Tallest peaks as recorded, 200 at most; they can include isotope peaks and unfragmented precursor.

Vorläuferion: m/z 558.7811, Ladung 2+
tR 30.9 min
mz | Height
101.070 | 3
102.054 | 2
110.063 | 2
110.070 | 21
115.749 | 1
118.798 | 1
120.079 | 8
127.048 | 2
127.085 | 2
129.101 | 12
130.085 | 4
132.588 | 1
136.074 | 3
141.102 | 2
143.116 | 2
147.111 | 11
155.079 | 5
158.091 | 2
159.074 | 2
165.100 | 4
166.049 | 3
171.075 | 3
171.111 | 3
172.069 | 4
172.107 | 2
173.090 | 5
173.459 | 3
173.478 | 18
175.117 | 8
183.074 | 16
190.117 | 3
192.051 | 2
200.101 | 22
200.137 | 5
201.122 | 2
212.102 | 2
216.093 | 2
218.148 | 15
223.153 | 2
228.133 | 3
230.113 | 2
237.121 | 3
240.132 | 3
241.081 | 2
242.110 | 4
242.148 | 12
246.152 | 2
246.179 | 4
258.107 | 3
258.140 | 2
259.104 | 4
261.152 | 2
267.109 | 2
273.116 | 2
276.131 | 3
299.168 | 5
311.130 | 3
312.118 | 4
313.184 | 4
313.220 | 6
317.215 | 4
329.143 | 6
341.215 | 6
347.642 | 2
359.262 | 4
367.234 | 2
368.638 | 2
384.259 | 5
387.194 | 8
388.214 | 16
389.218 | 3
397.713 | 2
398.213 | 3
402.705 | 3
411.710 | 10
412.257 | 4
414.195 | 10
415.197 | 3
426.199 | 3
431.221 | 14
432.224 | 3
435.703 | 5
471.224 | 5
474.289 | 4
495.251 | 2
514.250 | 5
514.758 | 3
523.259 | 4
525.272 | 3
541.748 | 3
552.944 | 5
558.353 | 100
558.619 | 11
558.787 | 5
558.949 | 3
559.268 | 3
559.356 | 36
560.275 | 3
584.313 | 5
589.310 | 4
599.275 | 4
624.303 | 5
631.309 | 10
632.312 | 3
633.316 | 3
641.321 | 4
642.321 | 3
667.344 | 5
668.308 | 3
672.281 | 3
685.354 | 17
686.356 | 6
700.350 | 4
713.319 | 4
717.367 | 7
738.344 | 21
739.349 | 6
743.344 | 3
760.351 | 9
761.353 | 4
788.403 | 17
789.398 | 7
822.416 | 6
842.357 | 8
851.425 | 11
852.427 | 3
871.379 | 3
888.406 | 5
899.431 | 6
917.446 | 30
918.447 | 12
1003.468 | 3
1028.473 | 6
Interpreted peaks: [(147.111, "y1"), (246.179, "y2"), (359.262, "y3"), (474.289, "y4"), (589.310, "y5"), (717.367, "y6"), (788.403, "y7"), (917.446, "y8"), (523.259, "y9^2"), (200.101, "b2"), (329.143, "b3"), (871.379, "b8"), (129.101, "y1-18"), (130.085, "y1-17"), (700.350, "y6-17"), (899.431, "y8-18"), (1028.473, "y9-17"), (514.250, "y9-18^2"), (183.074, "b2-17"), (311.130, "b3-18"), (312.118, "b3-17"), (172.107, "a2"), (101.070, "Imm-Q"), (102.054, "Imm-E"), (918.447, "y8 M+1")]
Match: AQEAQDDLVK - 99%
Chemical formula: C46H77N13O19
Error: +1.6 ppm
Intensity explained: 23%
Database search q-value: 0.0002
Neutral mass: 1115.548 Da

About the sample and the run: The biological material was derived from Labeo rohita. Proteomic comparison of intestine tissue of Labeo rohita (rohu) infected with Aeromonas hydrophila versus PBS-injected controls, sampled 48 hours after challenge. Label-free discovery proteomics on four pooled samples per group, with targeted SRM validation. Sample details: material: intestine tissue; treatment: vehicle (PBS injection); time: 48 hours post infection. The peptides come from proteins digested with trypsin. Spectra were recorded on Orbitrap Fusion using HCD fragmentation.